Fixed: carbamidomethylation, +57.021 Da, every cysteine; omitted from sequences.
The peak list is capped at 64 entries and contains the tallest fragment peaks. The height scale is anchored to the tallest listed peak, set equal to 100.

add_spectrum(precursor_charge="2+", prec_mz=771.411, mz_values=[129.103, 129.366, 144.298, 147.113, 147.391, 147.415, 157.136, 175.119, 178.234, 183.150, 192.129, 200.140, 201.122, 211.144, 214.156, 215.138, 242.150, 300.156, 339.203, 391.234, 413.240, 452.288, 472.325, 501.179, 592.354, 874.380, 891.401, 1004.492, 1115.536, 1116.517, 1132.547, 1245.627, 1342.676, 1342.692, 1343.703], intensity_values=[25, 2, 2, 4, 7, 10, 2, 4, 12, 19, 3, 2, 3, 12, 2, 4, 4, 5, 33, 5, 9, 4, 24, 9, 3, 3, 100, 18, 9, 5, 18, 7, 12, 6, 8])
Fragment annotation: 147.113 (y1), 391.234 (y3), 891.401 (y7), 1004.492 (y8), 1132.547 (y9), 1245.627 (y10), 1342.676 (y11), 200.140 (b2), 129.103 (y1-H2O), 874.380 (y7-NH3), 1115.536 (y9-NH3), 183.150 (int(PI-CO)), 211.144 (int(PI)), 214.156 (int(IQ-CO)), 242.150 (int(IQ)), 339.203 (int(PIQ)), 452.288 (int(PIQI)), 501.179 (int(PNEC))
What it could be: {"AKPIQIPNECPFK": 0.99}
Modified residues: only the fixed ones
Monoisotopic mass: 1540.8072 Da
Matched intensity: 72%
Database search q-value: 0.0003
Measured neutral mass: 1540.807 Da
Order taken from the database: A1-K2, P7-C10, P11-F12

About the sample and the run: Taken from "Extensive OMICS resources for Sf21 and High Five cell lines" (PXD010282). The study's record names Spodoptera frugiperda and Trichoplusia ni. Conditions of this sample: strain: High Five; material: cells; extract: tryptic peptides, high pH reversed-phase prefractionated; method: MaxQuant Andromeda peak list, HCD FTMS. Digestion was done with trypsin. Note that fragments of known charge are reported as if singly charged.